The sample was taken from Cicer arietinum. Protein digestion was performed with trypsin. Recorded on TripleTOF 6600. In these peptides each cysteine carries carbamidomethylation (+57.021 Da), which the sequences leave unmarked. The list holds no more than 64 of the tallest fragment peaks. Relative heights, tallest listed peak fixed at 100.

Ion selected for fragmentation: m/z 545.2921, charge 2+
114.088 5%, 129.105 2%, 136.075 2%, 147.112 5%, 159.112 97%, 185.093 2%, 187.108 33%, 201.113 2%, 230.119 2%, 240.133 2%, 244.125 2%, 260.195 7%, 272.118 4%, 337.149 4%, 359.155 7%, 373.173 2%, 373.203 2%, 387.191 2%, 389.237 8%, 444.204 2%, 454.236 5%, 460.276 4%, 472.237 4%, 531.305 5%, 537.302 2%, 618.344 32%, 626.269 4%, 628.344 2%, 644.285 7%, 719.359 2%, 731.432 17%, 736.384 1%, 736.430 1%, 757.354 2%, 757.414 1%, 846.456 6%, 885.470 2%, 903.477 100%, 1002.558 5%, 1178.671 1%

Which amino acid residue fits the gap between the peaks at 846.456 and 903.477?
Observed 57.021, residue mass 57.021, matched to glycine (G).

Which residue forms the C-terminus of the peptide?
K, that is, lysine.

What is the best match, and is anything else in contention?
1. SVGDLSAAELK [firm, 99%]

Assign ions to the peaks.
147.112	y1
260.195	y2
389.237	y3
460.276	y4
531.305	y5
618.344	y6
731.432	y7
846.456	y8
903.477	y9
1002.558	y10
187.108	b2
244.125	b3
359.155	b4
472.237	b5
885.470	y9-H2O
454.236	b5-H2O
159.112	a2
373.173	internal-GDLS

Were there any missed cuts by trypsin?
No missed cleavages.